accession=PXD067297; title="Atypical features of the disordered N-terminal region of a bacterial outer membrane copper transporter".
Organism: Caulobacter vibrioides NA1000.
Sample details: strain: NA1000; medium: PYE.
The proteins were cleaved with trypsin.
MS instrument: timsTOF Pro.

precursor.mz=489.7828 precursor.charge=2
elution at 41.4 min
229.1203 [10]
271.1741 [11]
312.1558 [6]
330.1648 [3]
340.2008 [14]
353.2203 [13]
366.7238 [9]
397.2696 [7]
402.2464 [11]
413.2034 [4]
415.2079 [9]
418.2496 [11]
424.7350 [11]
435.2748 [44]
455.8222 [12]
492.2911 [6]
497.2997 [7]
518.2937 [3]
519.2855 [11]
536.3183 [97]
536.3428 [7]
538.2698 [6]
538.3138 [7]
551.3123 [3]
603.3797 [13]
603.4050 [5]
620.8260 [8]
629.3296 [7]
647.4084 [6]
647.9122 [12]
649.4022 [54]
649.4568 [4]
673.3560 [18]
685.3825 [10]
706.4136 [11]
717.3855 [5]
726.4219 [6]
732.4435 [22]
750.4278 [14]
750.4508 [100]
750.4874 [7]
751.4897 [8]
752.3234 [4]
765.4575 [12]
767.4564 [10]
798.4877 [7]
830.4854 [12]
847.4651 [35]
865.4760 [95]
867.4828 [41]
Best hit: IDTLTFLR (99%)
Mods: none
Protein: NADH-quinone oxidoreductase subunit C (nuoC, Q9A6X2)
Protein positions: 39-46
Protein's organism: Caulobacter vibrioides
Specificity: one end was not made by the enzyme
Stretches of unproven order: F6-R8
Peak assignments: 229.1203: b2, 271.1741: y2-NH3, 312.1558: b3-H2O, 330.1648: b3, 366.7238: y6-H2O++, 435.2748: y3, 536.3183: y4, 649.4022: y5, 673.3560: b6-H2O, 732.4435: y6-H2O, 750.4508: y6, 847.4651: y7-H2O, 865.4760: y7